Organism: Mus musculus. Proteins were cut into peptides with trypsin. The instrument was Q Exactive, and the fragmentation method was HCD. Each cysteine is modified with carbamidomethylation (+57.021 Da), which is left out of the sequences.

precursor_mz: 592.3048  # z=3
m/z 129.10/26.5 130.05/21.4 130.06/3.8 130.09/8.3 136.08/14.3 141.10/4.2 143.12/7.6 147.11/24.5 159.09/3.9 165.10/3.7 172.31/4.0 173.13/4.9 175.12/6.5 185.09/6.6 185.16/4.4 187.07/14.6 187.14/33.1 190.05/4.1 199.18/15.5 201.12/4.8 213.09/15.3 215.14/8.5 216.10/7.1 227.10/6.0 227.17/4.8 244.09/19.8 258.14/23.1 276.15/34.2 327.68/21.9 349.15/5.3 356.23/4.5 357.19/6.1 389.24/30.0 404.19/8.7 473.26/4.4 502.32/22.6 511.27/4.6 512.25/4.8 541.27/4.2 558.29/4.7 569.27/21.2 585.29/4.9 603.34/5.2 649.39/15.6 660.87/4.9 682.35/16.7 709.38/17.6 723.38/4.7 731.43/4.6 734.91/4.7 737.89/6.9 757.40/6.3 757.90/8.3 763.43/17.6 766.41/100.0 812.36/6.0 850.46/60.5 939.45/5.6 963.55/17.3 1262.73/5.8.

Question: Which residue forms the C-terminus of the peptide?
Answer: K = lysine.

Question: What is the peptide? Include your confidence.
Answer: GGEPDGGK(gg)ISNFLLEK
Confidence: high

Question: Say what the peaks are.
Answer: 147.11 = y(1) +K | 276.15 = y(2) +E | 389.24 = y(3) +L | 502.32 = y(4) +L | 649.39 = y(5) +F | 763.43 = y(6) +N | 850.46 = y(7) +S | 963.55 = y(8) +I | 766.41 = y(13)++ | 511.27 = y(13)+++ | 244.09 = b(3) +GGE | 812.36 = b(8) | 129.10 = y(1)-H2O | 130.09 = y(1)-NH3 | 258.14 = y(2)-H2O | 757.40 = y(13)-H2O++ | 216.10 = a(3) | 173.13 = IS-CO internal | 185.09 = PD-CO internal | 187.07 = GE internal | 199.18 = LL-CO internal | 201.12 = IS internal | 213.09 = PD internal | 227.10 = EP internal | 227.17 = LL internal | 349.15 = SNF internal | 356.23 = K(gg)I internal | 357.19 = GGK(gg) internal | 569.27 = PDGGK(gg) internal | 682.35 = PDGGK(gg)I internal | 757.90 = y(13)-H2O++ M+1